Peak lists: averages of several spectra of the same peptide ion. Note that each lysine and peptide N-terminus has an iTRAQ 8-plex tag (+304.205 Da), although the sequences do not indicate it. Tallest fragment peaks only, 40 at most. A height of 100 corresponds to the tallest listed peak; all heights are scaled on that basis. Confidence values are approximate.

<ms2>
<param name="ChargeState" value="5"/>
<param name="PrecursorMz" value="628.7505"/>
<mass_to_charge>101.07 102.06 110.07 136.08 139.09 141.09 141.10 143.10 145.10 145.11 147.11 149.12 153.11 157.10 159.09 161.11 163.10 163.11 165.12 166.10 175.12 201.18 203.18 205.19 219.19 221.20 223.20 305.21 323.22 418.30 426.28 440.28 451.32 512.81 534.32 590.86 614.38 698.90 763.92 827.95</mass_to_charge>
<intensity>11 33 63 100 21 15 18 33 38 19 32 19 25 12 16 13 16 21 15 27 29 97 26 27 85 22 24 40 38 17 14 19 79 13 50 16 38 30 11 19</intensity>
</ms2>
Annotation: 451.32 [y1 +K], 614.38 [y2 +Y], 426.28 [b2++ +NK], 534.32 [b4++ +SE], 590.86 [b5++ +I], 698.90 [b7++ +TD], 827.95 [b9++ +EE], 102.06 [imm(E)], 136.08 [imm(Y)], 305.21 [whole tag]
Candidate: NKSEITDEEYKEFYK [0.99]
Modifications: only the fixed ones; Monoisotopic mass: 3138.7160 Da; Bonds covered: 7 of 14; From protein: Chaperone protein HtpG (htpG, P0A6Z3); Organism: Escherichia coli; Residues whose order the peaks leave open: N1-K2, S3-E4, T6-D7, Y10-F13

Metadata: In terms of species, the sample is from Escherichia coli. The spectra were recorded with HCD fragmentation.